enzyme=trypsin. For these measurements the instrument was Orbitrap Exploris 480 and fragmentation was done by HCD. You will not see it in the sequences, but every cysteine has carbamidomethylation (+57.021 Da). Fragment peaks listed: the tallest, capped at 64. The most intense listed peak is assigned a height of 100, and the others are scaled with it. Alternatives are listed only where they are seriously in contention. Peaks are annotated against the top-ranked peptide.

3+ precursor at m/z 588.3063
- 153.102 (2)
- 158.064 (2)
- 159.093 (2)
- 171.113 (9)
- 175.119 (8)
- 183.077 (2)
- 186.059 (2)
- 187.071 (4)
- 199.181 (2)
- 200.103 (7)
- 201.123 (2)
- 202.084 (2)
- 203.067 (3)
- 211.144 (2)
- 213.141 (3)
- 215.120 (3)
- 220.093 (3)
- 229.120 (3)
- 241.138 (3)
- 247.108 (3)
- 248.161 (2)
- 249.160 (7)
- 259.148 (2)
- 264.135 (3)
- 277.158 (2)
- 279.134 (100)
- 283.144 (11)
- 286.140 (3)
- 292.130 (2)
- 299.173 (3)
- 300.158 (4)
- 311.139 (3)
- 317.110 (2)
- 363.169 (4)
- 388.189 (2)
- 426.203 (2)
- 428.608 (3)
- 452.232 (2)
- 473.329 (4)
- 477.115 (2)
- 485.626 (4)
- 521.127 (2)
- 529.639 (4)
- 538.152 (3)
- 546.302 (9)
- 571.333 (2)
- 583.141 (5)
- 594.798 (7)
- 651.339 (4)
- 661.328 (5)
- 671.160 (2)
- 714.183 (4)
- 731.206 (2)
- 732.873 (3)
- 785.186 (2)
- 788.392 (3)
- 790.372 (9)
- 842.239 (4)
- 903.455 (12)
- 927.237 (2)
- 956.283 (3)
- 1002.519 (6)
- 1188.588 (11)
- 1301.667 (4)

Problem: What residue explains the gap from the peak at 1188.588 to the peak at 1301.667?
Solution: A residue mass of 113.084, that of leucine or isoleucine (L/I), matches the observed gap of 113.079.

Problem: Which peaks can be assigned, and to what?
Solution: 153.102 (b2-H2O) | 171.113 (b2) | 286.140 (int(GEV)) | 299.173 (b3) | 300.158 (int(LGE)) | 363.169 (int(AQY)) | 452.232 (y7^2+) | 546.302 (y4) | 594.798 (y10^2+) | 651.339 (y11^2+) | 661.328 (y5) | 732.873 (y12^2+) | 788.392 (y13-NH3^2+) | 790.372 (y6) | 903.455 (y7) | 1002.519 (y8) | 1188.588 (y10) | 1301.667 (y11)

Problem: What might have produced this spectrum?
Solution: VAQYLGEVLEDQRDK
Assignment confidence: firm, 99%